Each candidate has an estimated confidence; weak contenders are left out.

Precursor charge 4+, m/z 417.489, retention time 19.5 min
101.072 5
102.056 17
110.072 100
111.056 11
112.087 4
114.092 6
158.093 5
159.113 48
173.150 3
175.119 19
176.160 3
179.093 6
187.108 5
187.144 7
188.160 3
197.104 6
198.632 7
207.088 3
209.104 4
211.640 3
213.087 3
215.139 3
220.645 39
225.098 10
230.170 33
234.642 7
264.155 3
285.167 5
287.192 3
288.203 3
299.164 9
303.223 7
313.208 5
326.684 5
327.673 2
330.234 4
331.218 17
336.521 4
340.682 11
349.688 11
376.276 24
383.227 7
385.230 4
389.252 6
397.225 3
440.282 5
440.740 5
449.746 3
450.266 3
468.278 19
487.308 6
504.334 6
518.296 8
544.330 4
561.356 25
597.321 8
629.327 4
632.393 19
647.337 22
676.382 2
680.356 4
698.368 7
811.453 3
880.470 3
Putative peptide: [TMT6plex]-THETLSHAGQK[TMT6plex]
ID confidence: 0.99
Modifications: a TMT 6/10/11-plex tag on the N-terminus and a TMT 6/10/11-plex tag on K11
Chemical formula: C66[13C]8H121N19[15N]2O22
Theoretical neutral mass: 1665.9204 Da
Matched intensity: 62%
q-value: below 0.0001
From protein: Tumor protein D53 (Tpd52l1, O54818)
Protein positions: 99-109
Organism: Mus musculus
Observed mass: 1665.927 Da
Order taken from the database: none
Peak identities: 110.07 is imm(H) | 230.17 is intact tag | 561.36 is y_3 | 376.28 is y_1 | 632.39 is y_4 | 468.28 is b_2 | 331.22 is b_1 | 102.06 is imm(E) | 349.69 is b_4(2+) | 340.68 is b_4-H2O(2+) | 225.10 is internal SH | 299.16 is b_3(2+) | 597.32 is b_3 | 303.22 is a_1 | 698.37 is b_4 | 234.64 is b_2(2+) | 187.14 is internal TL-CO | 197.10 is internal SH-CO | 504.33 is y_2 | 487.31 is y_2-NH3 | 440.28 is a_2 | 101.07 is imm(Q) | 440.74 is b_6-H2O(2+) | 209.10 is internal HA | 544.33 is y_3-NH3 | 385.23 is y_5(2+) | 680.36 is b_4-H2O | 450.27 is b_2-H2O | 397.23 is b_5-H2O(2+) | 880.47 is b_6-H2O | 811.45 is b_5 | 207.09 is internal SH-H2O | 449.75 is b_6(2+) | 215.14 is internal TL

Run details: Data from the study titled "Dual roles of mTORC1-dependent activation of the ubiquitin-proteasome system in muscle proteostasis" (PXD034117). The sample originates from Mus musculus. Conditions of this sample: material: skeletal muscle. The proteins were cleaved with trypsin. Instrument | Q Exactive HF.